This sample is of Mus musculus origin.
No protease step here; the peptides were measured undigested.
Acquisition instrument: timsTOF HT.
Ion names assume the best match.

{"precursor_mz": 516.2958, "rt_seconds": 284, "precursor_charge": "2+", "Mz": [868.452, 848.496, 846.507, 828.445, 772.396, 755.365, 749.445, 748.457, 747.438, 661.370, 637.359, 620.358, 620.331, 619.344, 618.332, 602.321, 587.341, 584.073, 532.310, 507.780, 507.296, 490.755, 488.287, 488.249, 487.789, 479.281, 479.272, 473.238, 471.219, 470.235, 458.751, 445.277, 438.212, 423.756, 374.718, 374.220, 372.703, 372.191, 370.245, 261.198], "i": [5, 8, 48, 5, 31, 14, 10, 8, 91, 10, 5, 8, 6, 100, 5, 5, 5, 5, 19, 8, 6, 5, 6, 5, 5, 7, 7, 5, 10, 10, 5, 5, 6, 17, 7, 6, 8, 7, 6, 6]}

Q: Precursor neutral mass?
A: Neutral mass = 2 × (m/z − 1.00728) = 1030.577 Da.

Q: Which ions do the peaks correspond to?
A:
445.277	y4
532.310	y5 +S
619.344	y6 +S
747.438	y7 +K
374.220	y7^2+
846.507	y8 +V
423.756	y8^2+
487.789	y9^2+ +Q
772.396	b8
370.245	y3-18
602.321	y6-17
479.272	y9-17^2+
755.365	b8-17
868.452	b9-17
507.296	p-18^2+
507.780	p-17^2+
488.287	y9^2+ M+1

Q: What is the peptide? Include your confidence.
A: GQVKSSGQLK
Assignment confidence: 0.99